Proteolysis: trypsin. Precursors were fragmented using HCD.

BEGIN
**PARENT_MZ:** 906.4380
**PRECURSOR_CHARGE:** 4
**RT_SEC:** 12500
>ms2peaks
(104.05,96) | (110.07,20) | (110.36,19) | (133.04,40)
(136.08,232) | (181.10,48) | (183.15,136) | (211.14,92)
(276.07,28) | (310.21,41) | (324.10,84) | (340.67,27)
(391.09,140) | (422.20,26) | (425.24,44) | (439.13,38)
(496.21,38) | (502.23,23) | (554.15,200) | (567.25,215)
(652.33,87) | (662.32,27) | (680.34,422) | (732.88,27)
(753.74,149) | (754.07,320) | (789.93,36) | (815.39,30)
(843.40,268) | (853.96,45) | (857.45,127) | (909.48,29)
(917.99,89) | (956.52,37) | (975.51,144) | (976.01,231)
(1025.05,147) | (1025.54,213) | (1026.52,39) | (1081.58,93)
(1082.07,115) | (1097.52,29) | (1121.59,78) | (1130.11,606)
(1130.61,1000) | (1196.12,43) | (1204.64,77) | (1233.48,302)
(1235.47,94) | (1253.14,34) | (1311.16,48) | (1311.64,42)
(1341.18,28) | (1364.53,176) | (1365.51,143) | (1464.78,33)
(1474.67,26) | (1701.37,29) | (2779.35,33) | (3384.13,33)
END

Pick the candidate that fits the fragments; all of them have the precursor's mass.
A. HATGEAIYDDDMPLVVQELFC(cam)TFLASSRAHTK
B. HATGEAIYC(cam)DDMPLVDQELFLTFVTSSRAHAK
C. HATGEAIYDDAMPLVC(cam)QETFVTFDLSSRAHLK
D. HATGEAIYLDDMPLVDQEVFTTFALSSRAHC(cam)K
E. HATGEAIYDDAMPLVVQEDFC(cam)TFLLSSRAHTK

Which one? B, HATGEAIYC(cam)DDMPLVDQELFLTFVTSSRAHAK. Per candidate, the matched b and y ions number 7 for A, 21 for B, 6 for C, 6 for D and 6 for E.

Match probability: 99%
Ion assignments:
857.45 y8
956.52 y9
1204.64 y11
1464.78 y13
853.96 y15++
917.99 y16++
975.51 y17++
1025.05 y18++
1081.58 y19++
1130.11 y20++
753.74 y20+++
1253.14 y22++
496.21 b5
567.25 b6
680.34 b7
340.67 b7++
843.40 b8
422.20 b8++
502.23 b9++
1233.48 b11
1364.53 b12
909.48 y16-NH3++
1121.59 y20-NH3++
662.32 b7-H2O
183.15 internal-PL-CO
211.14 internal-PL
276.07 internal-C(cam)D
310.21 internal-PLV
324.10 internal-YC(cam)
391.09 internal-C(cam)DD
425.24 internal-PLVD
439.13 internal-YC(cam)D
554.15 internal-YC(cam)DD
104.05 immonium M
110.07 immonium H
133.04 immonium C(cam)
136.08 immonium Y
754.07 y20+++ M+1
976.01 y17++ M+1
1130.61 y20++ M+1